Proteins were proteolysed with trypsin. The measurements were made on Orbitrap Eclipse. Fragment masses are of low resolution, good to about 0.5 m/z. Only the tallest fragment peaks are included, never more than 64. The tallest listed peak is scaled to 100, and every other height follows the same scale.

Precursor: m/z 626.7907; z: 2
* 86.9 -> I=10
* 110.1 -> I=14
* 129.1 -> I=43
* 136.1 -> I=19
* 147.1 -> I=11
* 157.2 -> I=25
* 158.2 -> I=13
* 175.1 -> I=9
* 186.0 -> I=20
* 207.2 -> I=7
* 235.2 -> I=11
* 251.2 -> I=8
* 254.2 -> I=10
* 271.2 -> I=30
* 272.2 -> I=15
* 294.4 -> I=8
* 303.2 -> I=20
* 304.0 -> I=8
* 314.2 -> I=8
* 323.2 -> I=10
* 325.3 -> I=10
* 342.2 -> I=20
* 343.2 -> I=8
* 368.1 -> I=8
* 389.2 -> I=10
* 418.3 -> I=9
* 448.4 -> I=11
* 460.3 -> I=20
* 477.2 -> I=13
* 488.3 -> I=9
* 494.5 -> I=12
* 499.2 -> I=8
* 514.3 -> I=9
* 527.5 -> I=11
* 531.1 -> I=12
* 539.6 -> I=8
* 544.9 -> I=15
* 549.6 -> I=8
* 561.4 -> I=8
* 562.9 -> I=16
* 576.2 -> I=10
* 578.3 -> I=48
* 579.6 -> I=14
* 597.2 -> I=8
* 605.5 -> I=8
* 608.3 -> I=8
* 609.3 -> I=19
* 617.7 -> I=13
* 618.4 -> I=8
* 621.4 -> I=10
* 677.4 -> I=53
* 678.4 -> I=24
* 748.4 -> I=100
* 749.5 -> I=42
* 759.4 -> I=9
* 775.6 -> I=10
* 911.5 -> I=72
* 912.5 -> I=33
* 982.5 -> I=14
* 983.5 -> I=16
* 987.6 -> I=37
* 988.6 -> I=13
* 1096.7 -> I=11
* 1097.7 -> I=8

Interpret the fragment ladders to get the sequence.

The precursor has m/z 626.7907 and charge 2+, which gives a neutral mass of 1251.567 Da.

y series, read from the C-terminus, beginning at water plus a proton (19.018):
y1 175.1: +156.1 = R
y 303.2: +128.1 = a gap that could be K/Q, or A + G
y 418.3: +115.1 = D
y 578.3: +160.0 = C(+57.02)
y 677.4: +99.1 = V
y 748.4: +71.0 = A
y 911.5: +163.1 = Y
y 982.5: +71.0 = A
y 1096.7: +114.2 = N
Step from the last y ion to MH+: 155.9 = a gap that could be R, or G + V

b ions: N-terminus first, starting mass one proton (1.007):
b 157.2: +156.2 = a gap that could be R, or G + V
b 271.2: +114.0 = N
b 342.2: +71.0 = A
b 576.2: +234.0 = a gap that could be A + Y, or F + S, or H + P, or M(+15.99) + S

So far the sequence reads [gap 156.2]NAYAVC[Carbamidomethyl]D[gap 128.1]R, with masses in place of the unread parts.

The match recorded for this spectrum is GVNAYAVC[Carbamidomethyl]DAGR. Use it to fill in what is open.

156.2 Da is GV, whose residues add up to 156.090.
128.1 Da is AG, whose residues add up to 128.059.
Whole peptide: calculated 1251.567 Da, measured 1251.567.

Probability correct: 99%
Ion assignments: 129.1 (a(2)), 136.1 (imm Y), 157.2 (b(2)), 175.1 (y(1)), 254.2 (b(3)-NH3), 271.2 (b(3)), 303.2 (y(3)), 314.2 (a(4)), 325.3 (b(4)-NH3), 342.2 (b(4)), 418.3 (y(4)), 488.3 (b(5)-NH3), 576.2 (b(6)), 578.3 (y(5)), 677.4 (y(6)), 678.4 (y(6) isotope), 748.4 (y(7)), 749.5 (y(7) isotope), 911.5 (y(8)), 912.5 (y(8) isotope), 982.5 (y(9)), 1096.7 (y(10)), 1097.7 (y(10) isotope)